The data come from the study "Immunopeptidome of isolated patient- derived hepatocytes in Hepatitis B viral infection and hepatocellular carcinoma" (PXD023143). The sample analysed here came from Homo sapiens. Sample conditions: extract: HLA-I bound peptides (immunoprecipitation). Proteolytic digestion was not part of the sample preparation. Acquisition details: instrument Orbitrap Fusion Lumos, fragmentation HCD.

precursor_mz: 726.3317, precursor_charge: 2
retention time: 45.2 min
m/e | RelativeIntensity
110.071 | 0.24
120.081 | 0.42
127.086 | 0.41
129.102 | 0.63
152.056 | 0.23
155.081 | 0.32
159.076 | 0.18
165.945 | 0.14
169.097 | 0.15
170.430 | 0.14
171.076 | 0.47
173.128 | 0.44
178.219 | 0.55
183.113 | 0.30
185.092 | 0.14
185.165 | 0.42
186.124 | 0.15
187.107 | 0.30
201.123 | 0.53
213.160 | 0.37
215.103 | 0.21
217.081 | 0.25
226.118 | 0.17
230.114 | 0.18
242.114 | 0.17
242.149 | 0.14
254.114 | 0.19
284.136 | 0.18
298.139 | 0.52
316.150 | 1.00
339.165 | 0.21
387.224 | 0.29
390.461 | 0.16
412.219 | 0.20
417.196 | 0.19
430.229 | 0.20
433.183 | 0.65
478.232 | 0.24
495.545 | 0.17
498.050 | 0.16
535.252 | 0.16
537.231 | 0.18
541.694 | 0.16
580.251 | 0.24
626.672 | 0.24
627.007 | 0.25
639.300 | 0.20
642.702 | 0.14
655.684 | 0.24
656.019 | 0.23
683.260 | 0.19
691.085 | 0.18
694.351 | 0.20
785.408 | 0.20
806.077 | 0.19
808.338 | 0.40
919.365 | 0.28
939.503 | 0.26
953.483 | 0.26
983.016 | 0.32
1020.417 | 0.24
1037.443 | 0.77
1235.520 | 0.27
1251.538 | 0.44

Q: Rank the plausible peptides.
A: VTDVTQNNFHNY - very strong, 99%

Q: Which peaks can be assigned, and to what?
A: Imm-H = 110.071, Imm-F = 120.081, a2 = 173.128, b2-18 = 183.113, b2 = 201.123, b3-18 = 298.139, b3 = 316.150, internal-TDVT = 417.196, y3 = 433.183, y4 = 580.251, y6 = 808.338, y7-17 = 919.365, y8-17 = 1020.417, y8 = 1037.443, y10 = 1251.538